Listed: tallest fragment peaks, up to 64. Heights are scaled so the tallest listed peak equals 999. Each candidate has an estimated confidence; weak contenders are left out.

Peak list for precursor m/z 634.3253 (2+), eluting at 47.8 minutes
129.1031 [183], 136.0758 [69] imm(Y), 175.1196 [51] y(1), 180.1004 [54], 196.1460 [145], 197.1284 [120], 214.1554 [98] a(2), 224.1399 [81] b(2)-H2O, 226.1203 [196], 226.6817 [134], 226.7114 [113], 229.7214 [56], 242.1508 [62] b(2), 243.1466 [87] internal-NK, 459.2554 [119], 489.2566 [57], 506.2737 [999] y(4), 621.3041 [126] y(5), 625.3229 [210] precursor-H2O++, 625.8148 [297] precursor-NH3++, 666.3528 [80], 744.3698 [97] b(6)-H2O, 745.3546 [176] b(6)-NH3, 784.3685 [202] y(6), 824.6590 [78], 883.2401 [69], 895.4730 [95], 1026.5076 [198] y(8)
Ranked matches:
1) QLNKYDPFSR (99%)
Molecular formula: C57H86N16O17
Theoretical neutral mass: 1266.6357 Da
Explained intensity: 65%
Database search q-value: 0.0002
Protein: CCAAT/enhancer-binding protein zeta (CEBPZ, Q03701)
Protein's organism: Homo sapiens
Neutral mass: 1266.636 Da

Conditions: This one is from Homo sapiens. The study asks how G-quadruplex structures in core promoter DNA influence transcription by identifying nuclear proteins that bind a biotin-labeled G4-forming core promoter DNA. Pull-downs with HEK293T nuclear extract were done with or without the G4-stabilizing ligand TMPyP4 (20 µM). Proteins were digested with trypsin. Data were collected with HCD fragmentation on Orbitrap Exploris 480.